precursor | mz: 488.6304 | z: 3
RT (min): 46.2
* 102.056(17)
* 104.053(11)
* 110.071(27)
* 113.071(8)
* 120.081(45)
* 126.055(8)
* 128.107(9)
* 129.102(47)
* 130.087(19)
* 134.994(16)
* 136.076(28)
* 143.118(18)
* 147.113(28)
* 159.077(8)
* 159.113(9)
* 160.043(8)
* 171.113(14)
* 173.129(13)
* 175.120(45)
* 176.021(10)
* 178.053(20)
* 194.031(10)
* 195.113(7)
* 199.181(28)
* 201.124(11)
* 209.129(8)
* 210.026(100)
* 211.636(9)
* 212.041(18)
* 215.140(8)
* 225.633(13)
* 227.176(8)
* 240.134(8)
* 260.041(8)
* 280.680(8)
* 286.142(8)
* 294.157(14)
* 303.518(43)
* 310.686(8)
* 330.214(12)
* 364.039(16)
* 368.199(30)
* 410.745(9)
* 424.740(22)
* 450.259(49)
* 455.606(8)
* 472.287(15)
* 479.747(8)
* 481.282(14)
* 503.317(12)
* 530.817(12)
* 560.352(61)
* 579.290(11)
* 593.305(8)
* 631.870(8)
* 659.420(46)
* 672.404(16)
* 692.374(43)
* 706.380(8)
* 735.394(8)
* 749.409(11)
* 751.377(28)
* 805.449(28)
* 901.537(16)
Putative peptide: RVGHIGDLIVASVK
Match confidence: almost certain
PTMs: none | Elemental formula: C65H114N20O18 | Mass error: +5.0 ppm | Intensity explained: 30% | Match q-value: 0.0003 | From protein: Large ribosomal subunit protein uL14 (rplN, A0ABT6T9S1) | Position in protein: 31-44 | Observed mass: 1462.869 Da
Fragment ions:
* 102.056(17) "?"
* 104.053(11) "?"
* 110.071(27) "imm. H"
* 113.071(8) "?"
* 120.081(45) "b2-NH3++"
* 126.055(8) "?"
* 128.107(9) "?"
* 129.102(47) "y1-H2O"
* 130.087(19) "y1-NH3"
* 134.994(16) "?"
* 136.076(28) "?"
* 143.118(18) "?"
* 147.113(28) "y1"
* 159.077(8) "?"
* 159.113(9) "?"
* 160.043(8) "?"
* 171.113(14) "?"
* 173.129(13) "?"
* 175.120(45) "?"
* 176.021(10) "?"
* 178.053(20) "?"
* 194.031(10) "?"
* 195.113(7) "?"
* 199.181(28) "?"
* 201.124(11) "?"
* 209.129(8) "?"
* 210.026(100) "?"
* 211.636(9) "?"
* 212.041(18) "?"
* 215.140(8) "?"
* 225.633(13) "b4++"
* 227.176(8) "?"
* 240.134(8) "?"
* 260.041(8) "?"
* 280.680(8) "?"
* 286.142(8) "int. IGD"
* 294.157(14) "int. VGH"
* 303.518(43) "?"
* 310.686(8) "b6++"
* 330.214(12) "?"
* 364.039(16) "?"
* 368.199(30) "b7++"
* 410.745(9) "?"
* 424.740(22) "b8++"
* 450.259(49) "b4"
* 455.606(8) "?"
* 472.287(15) "?"
* 479.747(8) "?"
* 481.282(14) "b9++"
* 503.317(12) "y5"
* 530.817(12) "b10++"
* 560.352(61) "?"
* 579.290(11) "?"
* 593.305(8) "?"
* 631.870(8) "?"
* 659.420(46) "?"
* 672.404(16) "?"
* 692.374(43) "?"
* 706.380(8) "?"
* 735.394(8) "b7"
* 749.409(11) "?"
* 751.377(28) "?"
* 805.449(28) "?"
* 901.537(16) "y9"

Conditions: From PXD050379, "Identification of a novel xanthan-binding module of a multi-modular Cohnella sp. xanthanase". Sample origin: Cohnella sp. Recorded for this sample: strain: 56 VKM B-36720; genome: JAZDQE000000000; material: culture supernatant (secretome); extract: in-gel tryptic digest. Digested with trypsin. The mass spectrometer used was Q Exactive HF, with HCD as the fragmentation method.